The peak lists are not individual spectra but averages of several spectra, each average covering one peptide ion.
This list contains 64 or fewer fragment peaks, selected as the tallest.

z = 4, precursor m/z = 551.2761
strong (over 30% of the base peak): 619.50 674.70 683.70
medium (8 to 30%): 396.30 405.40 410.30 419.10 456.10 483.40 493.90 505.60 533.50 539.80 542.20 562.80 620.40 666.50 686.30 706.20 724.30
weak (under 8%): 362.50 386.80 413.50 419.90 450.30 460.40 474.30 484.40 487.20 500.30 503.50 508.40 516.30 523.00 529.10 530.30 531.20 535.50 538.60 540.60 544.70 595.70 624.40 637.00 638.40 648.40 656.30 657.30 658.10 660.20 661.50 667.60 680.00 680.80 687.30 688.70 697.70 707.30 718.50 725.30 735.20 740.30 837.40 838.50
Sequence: DDKDYSIQINPNLPFSHAK, high
Modified residues: none | Formula: C98H148N26O32 | Monoisotopic mass: 2201.0753 Da | Explained intensity: 53% | Backbone bonds with an ion: 6 of 18 | Species: Schizosaccharomyces pombe | Order taken from the database: D1-S6, P11-L13, P14-K19
Peak assignments:
ion	m/z
y6+	686.30
y9++ +PNL	505.60
y10++ +N	562.80
y11++ +I	619.50
y12++ +Q	683.70
y13+++ +I	493.90
b6+	724.30
b7+ +I	837.40
b7++	419.10
b8++ +Q	483.40
b9++ +I	539.80
b6-H2O+	706.20
b4-H2O+ or y12+++	456.10
y6+ isotope	687.30
b6+ isotope	725.30
b7+ isotope	838.50

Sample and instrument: Sample source (organism): Schizosaccharomyces pombe. Fragmented by CID. Fragments were measured at unit resolution, so match them within 0.5 m/z.